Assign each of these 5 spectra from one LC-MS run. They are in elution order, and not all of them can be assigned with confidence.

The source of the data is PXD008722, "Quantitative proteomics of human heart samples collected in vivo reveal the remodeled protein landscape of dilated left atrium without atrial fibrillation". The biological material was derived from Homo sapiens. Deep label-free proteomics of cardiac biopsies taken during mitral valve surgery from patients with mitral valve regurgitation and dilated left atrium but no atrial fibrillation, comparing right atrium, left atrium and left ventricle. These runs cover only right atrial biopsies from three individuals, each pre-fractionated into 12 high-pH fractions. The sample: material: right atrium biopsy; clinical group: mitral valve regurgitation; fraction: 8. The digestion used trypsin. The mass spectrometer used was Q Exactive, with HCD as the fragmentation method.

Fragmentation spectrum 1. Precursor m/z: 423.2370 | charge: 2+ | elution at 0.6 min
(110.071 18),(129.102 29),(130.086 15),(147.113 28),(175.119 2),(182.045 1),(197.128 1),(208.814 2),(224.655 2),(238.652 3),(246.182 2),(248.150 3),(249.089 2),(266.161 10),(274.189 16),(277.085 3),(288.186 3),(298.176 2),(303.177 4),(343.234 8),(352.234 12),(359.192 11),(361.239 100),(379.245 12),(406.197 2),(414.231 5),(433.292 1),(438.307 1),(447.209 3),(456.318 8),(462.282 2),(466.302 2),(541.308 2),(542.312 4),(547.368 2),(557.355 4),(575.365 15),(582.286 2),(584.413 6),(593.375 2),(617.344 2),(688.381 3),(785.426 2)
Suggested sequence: not identified

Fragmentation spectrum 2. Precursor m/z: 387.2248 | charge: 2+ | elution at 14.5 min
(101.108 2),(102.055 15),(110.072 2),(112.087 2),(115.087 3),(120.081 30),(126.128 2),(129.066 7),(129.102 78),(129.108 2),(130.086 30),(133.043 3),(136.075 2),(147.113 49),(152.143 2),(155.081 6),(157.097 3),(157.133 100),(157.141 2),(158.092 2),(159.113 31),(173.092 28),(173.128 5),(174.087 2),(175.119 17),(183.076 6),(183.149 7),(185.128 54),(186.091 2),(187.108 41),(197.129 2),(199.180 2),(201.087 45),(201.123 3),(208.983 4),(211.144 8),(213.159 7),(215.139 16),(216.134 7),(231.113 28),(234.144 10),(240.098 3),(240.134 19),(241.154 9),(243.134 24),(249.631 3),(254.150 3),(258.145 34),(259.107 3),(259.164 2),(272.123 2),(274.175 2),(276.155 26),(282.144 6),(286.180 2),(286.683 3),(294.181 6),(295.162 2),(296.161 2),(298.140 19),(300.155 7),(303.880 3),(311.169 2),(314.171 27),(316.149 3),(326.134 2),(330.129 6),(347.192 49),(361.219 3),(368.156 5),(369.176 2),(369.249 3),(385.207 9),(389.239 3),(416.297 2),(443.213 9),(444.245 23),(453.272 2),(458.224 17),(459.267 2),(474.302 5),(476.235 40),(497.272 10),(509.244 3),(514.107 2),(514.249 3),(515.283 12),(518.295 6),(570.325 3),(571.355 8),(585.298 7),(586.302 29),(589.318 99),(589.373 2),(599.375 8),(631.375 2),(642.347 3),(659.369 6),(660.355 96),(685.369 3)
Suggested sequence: LALEAEK (fairly high)
Monoisotopic mass: 772.4331 Da; Protein's organism: Homo sapiens
Matched peaks:
101.11  imm(K)
102.06  imm(E)
129.10  y1-H2O
130.09  y1-NH3
147.11  y1
157.13  a2
173.09  int. EA-CO
183.08  int. EA-H2O
185.13  b2
201.09  int. EA
215.14  int. LE-CO
243.13  int. LE
258.15  y2-H2O
276.16  y2
295.16  y5++
296.16  int. ALE-H2O
314.17  int. ALE
330.13  int. EAE
347.19  y3
385.21  int. ALEA
443.21  int. LEAE
458.22  y4-H2O
476.24  y4
589.32  y5
642.35  y6-H2O
660.36  y6

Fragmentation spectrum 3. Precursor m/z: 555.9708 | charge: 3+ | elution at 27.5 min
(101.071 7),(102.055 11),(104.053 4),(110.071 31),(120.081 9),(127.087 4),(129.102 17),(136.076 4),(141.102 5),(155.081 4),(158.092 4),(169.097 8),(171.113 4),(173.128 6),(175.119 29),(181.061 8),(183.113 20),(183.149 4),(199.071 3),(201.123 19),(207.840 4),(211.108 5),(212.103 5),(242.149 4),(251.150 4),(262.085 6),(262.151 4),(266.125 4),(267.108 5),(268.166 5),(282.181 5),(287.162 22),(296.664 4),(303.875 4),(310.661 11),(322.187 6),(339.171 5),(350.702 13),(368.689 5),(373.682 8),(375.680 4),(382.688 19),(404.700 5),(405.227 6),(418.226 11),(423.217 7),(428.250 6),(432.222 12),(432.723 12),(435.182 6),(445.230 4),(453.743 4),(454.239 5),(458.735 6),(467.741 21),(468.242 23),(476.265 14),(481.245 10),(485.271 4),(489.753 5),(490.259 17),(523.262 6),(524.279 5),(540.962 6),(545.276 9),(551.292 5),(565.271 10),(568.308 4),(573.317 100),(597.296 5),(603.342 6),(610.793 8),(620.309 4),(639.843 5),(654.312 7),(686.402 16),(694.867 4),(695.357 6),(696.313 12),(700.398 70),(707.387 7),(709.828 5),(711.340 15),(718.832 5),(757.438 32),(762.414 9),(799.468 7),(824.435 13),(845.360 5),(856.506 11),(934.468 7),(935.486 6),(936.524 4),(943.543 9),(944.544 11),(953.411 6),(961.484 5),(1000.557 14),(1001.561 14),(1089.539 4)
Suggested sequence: no peptide assigned
Some peaks fit a peptide that may have been co-isolated: NM[+15.9949]QNVEHVPLSLDR (3+), giving y1 175.12, b2 262.09, y4 490.26, y5 603.34, y6 700.40, y7 799.47, y8 936.52

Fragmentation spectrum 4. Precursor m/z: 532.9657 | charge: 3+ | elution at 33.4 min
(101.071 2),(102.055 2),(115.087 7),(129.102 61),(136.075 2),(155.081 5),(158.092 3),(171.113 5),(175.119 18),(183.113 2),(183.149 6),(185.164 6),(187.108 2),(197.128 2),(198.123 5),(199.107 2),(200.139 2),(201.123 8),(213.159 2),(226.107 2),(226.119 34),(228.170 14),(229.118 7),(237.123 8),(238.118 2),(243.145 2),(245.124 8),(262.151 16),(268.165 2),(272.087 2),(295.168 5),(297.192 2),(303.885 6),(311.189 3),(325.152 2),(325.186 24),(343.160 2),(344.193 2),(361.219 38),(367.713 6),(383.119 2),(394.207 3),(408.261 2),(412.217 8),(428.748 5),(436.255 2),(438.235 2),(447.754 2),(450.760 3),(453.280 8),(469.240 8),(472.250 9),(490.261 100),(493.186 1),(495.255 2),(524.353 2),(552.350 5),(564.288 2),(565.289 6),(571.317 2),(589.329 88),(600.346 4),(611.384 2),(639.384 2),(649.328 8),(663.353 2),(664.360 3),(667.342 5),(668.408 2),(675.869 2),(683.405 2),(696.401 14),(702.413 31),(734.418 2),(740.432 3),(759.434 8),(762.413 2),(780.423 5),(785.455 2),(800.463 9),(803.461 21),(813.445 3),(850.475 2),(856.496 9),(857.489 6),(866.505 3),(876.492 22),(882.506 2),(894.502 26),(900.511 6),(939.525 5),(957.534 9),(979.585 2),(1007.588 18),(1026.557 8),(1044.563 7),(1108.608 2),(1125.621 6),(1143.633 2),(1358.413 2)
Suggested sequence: unidentified

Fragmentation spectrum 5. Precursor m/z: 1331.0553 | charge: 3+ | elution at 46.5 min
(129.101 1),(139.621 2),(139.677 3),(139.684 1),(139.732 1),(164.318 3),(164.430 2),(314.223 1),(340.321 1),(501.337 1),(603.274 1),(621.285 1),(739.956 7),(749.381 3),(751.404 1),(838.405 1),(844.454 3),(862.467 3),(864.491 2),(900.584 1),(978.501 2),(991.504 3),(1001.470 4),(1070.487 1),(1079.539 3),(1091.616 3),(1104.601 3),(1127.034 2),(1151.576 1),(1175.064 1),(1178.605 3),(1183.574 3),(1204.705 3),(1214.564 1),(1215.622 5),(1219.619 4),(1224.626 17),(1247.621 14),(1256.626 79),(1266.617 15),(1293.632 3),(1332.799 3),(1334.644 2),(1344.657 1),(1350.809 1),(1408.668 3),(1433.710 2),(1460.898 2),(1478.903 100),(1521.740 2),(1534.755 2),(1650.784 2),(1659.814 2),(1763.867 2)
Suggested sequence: not identified